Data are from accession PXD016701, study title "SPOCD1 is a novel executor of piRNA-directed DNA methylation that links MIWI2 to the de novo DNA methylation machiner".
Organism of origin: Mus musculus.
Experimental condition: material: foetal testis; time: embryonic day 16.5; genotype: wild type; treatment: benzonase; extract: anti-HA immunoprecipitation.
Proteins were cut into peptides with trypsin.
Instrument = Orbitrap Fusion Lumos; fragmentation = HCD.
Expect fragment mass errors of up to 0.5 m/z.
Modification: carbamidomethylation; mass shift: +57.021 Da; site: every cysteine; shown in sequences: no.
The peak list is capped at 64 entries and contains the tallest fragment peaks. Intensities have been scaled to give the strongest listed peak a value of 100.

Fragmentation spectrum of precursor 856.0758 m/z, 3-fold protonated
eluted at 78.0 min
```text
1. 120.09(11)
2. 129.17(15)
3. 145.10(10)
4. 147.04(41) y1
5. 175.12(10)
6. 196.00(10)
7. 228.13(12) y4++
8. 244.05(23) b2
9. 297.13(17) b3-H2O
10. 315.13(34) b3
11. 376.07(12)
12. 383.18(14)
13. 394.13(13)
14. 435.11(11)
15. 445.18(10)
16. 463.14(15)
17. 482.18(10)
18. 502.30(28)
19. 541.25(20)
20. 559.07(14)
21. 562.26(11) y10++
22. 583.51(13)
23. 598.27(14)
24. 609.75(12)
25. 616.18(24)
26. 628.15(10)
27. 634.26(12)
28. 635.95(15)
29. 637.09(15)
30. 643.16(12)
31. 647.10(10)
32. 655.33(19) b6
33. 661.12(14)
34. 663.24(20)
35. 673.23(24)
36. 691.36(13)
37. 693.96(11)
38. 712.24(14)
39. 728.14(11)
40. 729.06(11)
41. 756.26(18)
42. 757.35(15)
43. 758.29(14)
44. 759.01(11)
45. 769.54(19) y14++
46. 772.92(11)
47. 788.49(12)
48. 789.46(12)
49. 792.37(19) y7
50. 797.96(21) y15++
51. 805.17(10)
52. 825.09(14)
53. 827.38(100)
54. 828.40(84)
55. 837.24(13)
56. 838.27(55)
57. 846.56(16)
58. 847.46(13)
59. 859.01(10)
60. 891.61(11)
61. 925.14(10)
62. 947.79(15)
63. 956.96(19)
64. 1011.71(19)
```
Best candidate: ENALVQMADGSQAQLAM(ox)SHLNGHK
Estimated confidence: probable
PTMs: oxidation on M17; Formula: C105H172N34O37S2; Error: -0.3 ppm; Matched intensity: 19%; Backbone bonds with an ion: 9 of 23; Source protein: Polypyrimidine tract-binding protein 1 (Ptbp1, P17225); Protein positions: 399-422; Taxon: Mus musculus; Neutral mass: 2565.206 Da; Residues the ladder does not order: E1-N2, L4-Q6, M7-D9, S11-Q14, L15-M17, S18-L20, N21-H23